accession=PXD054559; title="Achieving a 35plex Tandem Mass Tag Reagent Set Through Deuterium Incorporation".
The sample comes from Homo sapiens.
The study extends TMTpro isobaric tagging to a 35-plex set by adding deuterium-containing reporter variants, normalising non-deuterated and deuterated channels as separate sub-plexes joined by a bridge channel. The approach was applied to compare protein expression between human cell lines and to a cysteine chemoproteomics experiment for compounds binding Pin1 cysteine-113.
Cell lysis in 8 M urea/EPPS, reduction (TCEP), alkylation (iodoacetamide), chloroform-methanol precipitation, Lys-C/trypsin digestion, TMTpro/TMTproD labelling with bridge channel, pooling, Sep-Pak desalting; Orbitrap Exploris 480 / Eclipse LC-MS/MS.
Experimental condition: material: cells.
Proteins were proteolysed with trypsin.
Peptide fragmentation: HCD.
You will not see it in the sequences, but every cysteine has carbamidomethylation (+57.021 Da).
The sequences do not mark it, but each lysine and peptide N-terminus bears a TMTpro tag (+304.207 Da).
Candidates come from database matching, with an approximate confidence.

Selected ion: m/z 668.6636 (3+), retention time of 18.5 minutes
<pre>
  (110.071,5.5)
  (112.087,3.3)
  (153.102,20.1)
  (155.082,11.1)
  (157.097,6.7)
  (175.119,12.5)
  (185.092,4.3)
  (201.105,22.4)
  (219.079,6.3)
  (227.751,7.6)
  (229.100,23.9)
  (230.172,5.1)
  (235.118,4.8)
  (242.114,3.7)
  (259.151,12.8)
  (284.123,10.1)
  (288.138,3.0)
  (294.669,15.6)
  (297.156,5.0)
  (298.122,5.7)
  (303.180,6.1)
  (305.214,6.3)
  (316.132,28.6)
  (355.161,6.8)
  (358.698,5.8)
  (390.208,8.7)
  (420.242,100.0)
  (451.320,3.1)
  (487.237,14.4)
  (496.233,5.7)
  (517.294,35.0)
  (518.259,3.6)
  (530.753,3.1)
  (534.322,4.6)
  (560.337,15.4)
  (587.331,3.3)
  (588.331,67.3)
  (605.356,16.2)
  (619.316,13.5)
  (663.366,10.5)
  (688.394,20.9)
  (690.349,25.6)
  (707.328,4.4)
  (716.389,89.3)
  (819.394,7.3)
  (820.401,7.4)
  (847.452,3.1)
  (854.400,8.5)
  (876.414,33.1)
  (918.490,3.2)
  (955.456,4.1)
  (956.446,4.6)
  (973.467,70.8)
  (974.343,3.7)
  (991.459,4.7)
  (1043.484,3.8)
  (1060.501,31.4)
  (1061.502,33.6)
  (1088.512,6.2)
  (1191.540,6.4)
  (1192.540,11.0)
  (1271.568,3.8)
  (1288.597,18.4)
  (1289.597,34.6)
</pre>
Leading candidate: DPAQPMSPGEATQSGAR
Estimated confidence: confident, 99%
Calculated monoisotopic mass: 2002.9703 Da
Precursor error: -0.7 ppm
Share of listed intensity explained: 79%
Cleavages seen: 14 of 16
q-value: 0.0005
Protein: Myb-binding protein 1A (MYBBP1A, Q9BQG0)
Protein positions: 5-21
Species: Homo sapiens
Assigned peaks: 112.087 R-17 immonium; 155.082 internal-PG; 157.097 internal-SP-28; 175.119 y1; 185.092 internal-SP; 201.105 internal-PM-28; 219.079 internal-MS; 229.100 internal-PM; 242.114 internal-SPG; 284.123 internal-PGE; 297.156 internal-PAQ; 298.122 internal-PMS-18; 303.180 y3; 305.214 intact tag; 316.132 internal-PMS; 355.161 internal-PGEA; 390.208 y4; 420.242 b1; 487.237 y10^2; 517.294 b2; 530.753 y11^2; 560.337 a3; 588.331 b3; 619.316 y6; 688.394 a4; 690.349 y7; 716.389 b4; 819.394 y8; 820.401 y8 isotope; 876.414 y9; 955.456 y10-18; 956.446 y10-17; 973.467 y10; 1043.484 y11-17; 1060.501 y11; 1061.502 y11 isotope; 1191.540 y12; 1271.568 y13-17; 1288.597 y13